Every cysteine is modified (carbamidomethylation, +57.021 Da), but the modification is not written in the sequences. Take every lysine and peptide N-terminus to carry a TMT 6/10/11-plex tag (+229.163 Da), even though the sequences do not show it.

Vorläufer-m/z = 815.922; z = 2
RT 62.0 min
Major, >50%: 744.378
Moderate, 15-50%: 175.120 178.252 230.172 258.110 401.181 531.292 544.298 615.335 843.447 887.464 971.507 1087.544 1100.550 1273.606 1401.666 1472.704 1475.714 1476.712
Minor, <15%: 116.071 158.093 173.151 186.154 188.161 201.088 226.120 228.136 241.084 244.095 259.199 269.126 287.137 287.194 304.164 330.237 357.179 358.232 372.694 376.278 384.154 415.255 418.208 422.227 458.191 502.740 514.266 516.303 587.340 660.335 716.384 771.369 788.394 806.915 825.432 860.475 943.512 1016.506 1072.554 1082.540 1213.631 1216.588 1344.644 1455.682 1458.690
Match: GAGEAEVQEINER
Est. probability: 99%
Calculated mass: 1629.8161 Da
Matched intensity: 75%
Organism: Desulfitobacterium hafniense
Neutral mass: 1629.829 Da
Order not shown by the fragments: none
Peak annotations: 175.120 y(1), 304.164 y(2), 418.208 y(3), 531.292 y(4), 660.335 y(5), 788.394 y(6), 887.464 y(7), 1016.506 y(8), 1087.544 y(9), 1216.588 y(10), 1273.606 y(11), 1344.644 y(12), 287.194 b(1), 358.232 b(2), 415.255 b(3), 544.298 b(4), 615.335 b(5), 744.378 b(6), 843.447 b(7), 971.507 b(8), 1100.550 b(9), 1213.631 b(10), 158.093 y(1)-17, 287.137 y(2)-17, 401.181 y(3)-17, 514.266 y(4)-17, 771.369 y(6)-17, 825.432 b(7)-18, 1082.540 b(9)-18, 259.199 a(1), 330.237 a(2), 516.303 a(4), 587.340 a(5), 716.384 a(6), 943.512 a(8), 1072.554 a(9), 806.915 precursor-18^2, 201.088 int(EA), 228.136 int(VQ), 244.095 int(NE), 258.110 int(QE), 357.179 int(EVQ), 230.172 intact tag

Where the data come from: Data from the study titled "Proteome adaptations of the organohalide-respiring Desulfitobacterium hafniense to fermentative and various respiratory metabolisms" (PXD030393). The origin of the sample is Desulfitobacterium hafniense DCB-2. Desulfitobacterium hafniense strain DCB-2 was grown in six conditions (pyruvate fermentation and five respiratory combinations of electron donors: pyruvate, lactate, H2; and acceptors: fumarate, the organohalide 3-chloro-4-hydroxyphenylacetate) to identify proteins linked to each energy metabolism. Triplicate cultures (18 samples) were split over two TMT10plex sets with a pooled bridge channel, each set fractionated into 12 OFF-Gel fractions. Peptides were produced with trypsin as the protease. Spectra were recorded on Orbitrap Fusion Lumos using HCD fragmentation.